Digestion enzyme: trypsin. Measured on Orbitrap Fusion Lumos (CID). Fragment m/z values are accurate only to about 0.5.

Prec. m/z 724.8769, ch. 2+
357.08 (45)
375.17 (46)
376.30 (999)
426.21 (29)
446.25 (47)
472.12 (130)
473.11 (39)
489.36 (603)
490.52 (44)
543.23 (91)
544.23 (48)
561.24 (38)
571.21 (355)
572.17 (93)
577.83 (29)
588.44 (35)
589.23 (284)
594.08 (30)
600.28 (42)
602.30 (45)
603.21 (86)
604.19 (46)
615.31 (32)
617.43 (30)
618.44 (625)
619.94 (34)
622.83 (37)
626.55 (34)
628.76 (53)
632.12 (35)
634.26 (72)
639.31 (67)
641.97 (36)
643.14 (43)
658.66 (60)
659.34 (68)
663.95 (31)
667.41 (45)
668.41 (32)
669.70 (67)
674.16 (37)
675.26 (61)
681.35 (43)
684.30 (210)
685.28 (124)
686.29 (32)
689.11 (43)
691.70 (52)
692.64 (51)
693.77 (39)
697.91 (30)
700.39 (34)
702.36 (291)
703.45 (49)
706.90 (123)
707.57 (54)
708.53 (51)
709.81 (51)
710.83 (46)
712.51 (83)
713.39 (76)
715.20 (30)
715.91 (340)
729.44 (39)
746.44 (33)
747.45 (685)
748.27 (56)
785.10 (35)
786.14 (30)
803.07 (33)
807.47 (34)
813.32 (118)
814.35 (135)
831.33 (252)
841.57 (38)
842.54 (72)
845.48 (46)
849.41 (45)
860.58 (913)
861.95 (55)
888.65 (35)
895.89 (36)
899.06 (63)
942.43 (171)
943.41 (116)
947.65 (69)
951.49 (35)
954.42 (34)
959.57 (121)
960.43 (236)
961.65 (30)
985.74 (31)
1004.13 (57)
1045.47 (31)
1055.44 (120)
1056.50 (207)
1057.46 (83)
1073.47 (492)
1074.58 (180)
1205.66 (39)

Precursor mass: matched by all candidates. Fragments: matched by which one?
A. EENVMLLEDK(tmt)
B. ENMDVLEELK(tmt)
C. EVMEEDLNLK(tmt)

Candidate B. b and y ions matched to peaks: 7 for A, 14 for B and 7 for C.

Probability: 99%
Assigned peaks: y(1) (376.30) | y(2) (489.36) | y(3) (618.44) | y(4) (747.45) | y(5) (860.58) | y(6) (959.57) | y(7) (1074.58) | y(8) (1205.66) | y(8)(2+) (603.21) | b(3) (375.17) | b(5) (589.23) | b(6) (702.36) | b(7) (831.33) | b(8) (960.43) | b(9) (1073.47) | y(4)-18 (729.44) | y(5)-18 (842.54) | b(3)-18 (357.08) | b(4)-18 (472.12) | b(5)-18 (571.21) | b(6)-18 (684.30) | b(7)-18 (813.32) | b(7)-17 (814.35) | b(8)-18 (942.43) | b(9)-18 (1055.44) | b(9)-17 (1056.50) | p-18(2+) (715.91) | y(2) iso1 (490.52) | b(6) iso1 (703.45) | y(4) iso1 (748.27) | b(9)-17 iso1 (1057.46)